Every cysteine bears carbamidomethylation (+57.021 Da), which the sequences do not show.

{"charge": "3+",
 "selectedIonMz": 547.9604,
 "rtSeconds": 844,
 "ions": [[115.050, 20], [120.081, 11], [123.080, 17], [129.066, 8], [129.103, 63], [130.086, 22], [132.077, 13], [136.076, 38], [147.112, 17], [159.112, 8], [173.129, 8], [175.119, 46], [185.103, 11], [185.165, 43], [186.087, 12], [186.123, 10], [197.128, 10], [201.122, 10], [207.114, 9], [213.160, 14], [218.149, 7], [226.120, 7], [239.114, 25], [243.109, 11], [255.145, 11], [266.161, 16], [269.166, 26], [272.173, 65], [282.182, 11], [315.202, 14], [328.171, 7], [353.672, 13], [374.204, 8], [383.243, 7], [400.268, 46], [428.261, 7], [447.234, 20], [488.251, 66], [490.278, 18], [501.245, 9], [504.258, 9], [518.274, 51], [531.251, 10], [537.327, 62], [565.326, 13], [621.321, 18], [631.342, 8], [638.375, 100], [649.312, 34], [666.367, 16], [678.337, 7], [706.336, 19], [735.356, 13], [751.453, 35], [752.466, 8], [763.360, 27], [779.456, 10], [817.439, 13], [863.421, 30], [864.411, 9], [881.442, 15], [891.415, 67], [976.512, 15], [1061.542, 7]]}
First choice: [Formyl]-RYVAMGGQITHKPR
Conf.: 0.80
Annotated peaks: y1 175.12, y2 272.17, y3 400.27, y4 537.33, y4(2+) 269.17, y5 638.38, y6 751.45, b1 185.10, b3 447.23, b4 518.27, b5 649.31, b6 706.34, b6(2+) 353.67, b7 763.36, b8 891.42, y2-NH3 255.15, y3-NH3 383.24, b4-NH3 501.25, a4 490.28, a5 621.32, a6 678.34, a8 863.42, internal GG 115.05, internal GQ 186.09, internal TH 239.11, internal GGQ 243.11, internal HK 266.16, imm Y 136.08

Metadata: The specimen is from Nitrospira moscoviensis. Conditions of this sample: strain: M-1; genome: NZ_CP011801.1; material: cells; medium: NOB mineral salts medium with nitrite; setting: membrane bioreactor, steady state; extract: membrane protein fraction (DDM solubilised). Digestion: trypsin. For these measurements the instrument was Q Exactive.